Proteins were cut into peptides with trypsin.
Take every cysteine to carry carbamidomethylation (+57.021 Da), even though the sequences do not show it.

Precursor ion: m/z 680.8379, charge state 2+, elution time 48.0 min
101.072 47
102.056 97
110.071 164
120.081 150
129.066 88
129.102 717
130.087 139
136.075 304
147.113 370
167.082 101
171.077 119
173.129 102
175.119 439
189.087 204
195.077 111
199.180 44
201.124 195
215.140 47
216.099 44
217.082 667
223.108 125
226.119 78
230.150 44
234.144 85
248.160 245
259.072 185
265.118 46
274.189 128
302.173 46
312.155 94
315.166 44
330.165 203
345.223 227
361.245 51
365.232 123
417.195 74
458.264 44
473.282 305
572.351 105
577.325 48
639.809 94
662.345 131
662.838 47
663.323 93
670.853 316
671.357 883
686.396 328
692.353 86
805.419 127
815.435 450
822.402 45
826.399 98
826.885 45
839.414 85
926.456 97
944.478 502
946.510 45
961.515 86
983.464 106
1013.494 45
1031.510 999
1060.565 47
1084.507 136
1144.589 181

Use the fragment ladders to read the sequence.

In neutral form, the 2+ precursor at m/z 680.8379 has a mass of 1359.661 Da.

y series read C-terminus first; origin at water plus a proton (19.018):
y1 175.119: +156.101 = R
y2 274.189: +99.070 = V
y3 345.223: +71.034 = A
y4 473.282: +128.059 = Q
y5 572.351: +99.069 = V
y6 686.396: +114.045 = N
y7 815.435: +129.039 = E
y8 944.478: +129.043 = E
y9 1031.510: +87.032 = S
y10 1144.589: +113.079 = L/I
Intact peptide (MH+) less the final y ion: 216.08 = tentatively D + T, or E + S, order unknown

b ladder, read from the N-terminal end, beginning with a proton (1.007):
b2 217.082: +216.075 = tentatively D + T, or E + S, order unknown
b3 330.165: +113.083 = L/I
b4 417.195: +87.030 = S

Reading, N- to C-terminus: [216.075 Da]LSEENVQAVR (unresolved stretches are given as masses). L = Leu or Ile.

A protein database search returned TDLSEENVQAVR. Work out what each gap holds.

216.075: TD, 216.075 by calculation
Peptide mass: 1359.663 Da (calculated).

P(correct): 0.99
Explained peaks: imm. Q at 101.072 | imm. E at 102.056 | int(LS-CO) at 173.129 | y1 at 175.119 | a2 at 189.087 | int(LS) at 201.124 | b2 at 217.082 | y2 at 274.189 | a3 at 302.173 | b3-H2O at 312.155 | b3 at 330.165 | y3 at 345.223 | b4 at 417.195 | y4 at 473.282 | y5 at 572.351 | y6 at 686.396 | y7 at 815.435 | y8 at 944.478 | y9-H2O at 1013.494 | y9 at 1031.510 | y10 at 1144.589